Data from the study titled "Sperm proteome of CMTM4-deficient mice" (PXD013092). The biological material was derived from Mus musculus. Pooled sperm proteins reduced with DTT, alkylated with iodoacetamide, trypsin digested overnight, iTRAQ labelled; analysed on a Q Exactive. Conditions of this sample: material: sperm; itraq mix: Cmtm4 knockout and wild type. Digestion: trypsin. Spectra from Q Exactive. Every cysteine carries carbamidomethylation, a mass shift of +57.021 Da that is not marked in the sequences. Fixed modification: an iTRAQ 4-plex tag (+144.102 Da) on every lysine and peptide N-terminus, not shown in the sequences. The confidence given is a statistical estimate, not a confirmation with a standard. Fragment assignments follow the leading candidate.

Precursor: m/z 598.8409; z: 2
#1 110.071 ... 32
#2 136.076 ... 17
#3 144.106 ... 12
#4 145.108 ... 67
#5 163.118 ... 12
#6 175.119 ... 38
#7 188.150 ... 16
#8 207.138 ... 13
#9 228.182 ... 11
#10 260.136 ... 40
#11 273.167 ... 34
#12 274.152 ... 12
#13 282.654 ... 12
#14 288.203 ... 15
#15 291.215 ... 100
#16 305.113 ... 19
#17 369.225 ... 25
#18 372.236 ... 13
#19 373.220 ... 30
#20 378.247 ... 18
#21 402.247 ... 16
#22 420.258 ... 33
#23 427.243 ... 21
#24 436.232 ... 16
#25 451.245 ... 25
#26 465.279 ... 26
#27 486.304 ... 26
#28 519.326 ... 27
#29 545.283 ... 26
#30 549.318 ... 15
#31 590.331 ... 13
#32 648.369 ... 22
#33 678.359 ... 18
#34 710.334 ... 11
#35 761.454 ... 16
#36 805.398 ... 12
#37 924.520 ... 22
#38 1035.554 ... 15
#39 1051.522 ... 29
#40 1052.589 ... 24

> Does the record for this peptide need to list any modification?
No modifications to list.

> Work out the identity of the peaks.
291.215	y1+
420.258	y2+
519.326	y3+
648.369	y4+
761.454	y5+
924.520	y6+
273.167	b1+
436.232	b2+
549.318	b3+
678.359	b4+
402.247	y2-H2O+
590.331	prec-NH3++
136.076	imm(Y)
145.108	tag ion

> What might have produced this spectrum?
QYLEVEK
Chance of being right: 0.99

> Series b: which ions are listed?
b1, b2, b3 and b4.